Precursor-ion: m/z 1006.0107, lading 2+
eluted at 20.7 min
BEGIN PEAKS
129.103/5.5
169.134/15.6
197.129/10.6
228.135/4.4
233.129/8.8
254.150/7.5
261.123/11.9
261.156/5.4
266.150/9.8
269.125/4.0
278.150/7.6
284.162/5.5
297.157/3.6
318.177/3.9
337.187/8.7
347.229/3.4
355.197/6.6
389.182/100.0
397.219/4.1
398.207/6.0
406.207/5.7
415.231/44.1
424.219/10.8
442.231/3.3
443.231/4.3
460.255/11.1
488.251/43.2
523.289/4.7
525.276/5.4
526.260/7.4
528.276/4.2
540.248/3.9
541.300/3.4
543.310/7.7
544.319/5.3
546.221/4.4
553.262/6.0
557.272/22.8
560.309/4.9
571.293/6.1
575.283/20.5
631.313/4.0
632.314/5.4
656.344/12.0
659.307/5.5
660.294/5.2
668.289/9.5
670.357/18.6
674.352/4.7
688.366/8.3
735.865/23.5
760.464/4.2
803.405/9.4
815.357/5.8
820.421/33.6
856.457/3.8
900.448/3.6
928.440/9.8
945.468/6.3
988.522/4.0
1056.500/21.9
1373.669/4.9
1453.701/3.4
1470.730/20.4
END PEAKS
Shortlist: {"VSPVGTPPTQEDFLQPGNK": "90%"}
Share of listed intensity explained: 29%
From protein: Fructose-1,6-bisphosphatase class 1 (fbp, Q9KP35)
Protein positions: 139-157
Protein's organism: Vibrio cholerae
Precursor neutral mass: 2010.007 Da
Stretches of unproven order: V1-P3, V4-T6, P8-Q15, N18-K19
Peak annotations: [(129.103, "y1-H2O"), (254.150, "int PVG"), (261.156, "y2"), (266.150, "b3-H2O"), (269.125, "int PGN"), (284.162, "b3"), (318.177, "y3"), (355.197, "int PVGT"), (397.219, "y4-H2O"), (398.207, "y4-NH3"), (415.231, "y4"), (424.219, "int PPTQ"), (523.289, "b6-H2O"), (526.260, "y5-NH3"), (541.300, "b6"), (553.262, "int PPTQE"), (668.289, "int PPTQED"), (735.865, "y13^2"), (900.448, "y8-H2O"), (1373.669, "y12"), (1453.701, "y13-NH3"), (1470.730, "y13")]

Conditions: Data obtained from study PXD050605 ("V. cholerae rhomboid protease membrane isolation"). Origin (species): Vibrio cholerae O1 biovar El Tor str. N16961. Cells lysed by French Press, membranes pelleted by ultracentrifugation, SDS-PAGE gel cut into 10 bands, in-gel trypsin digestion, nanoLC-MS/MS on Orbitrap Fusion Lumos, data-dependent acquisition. Recorded for this sample: strain: N16961; material: membrane fraction; fraction: gel band 10. The digest was prepared with trypsin. Spectrometer: Orbitrap Fusion Lumos.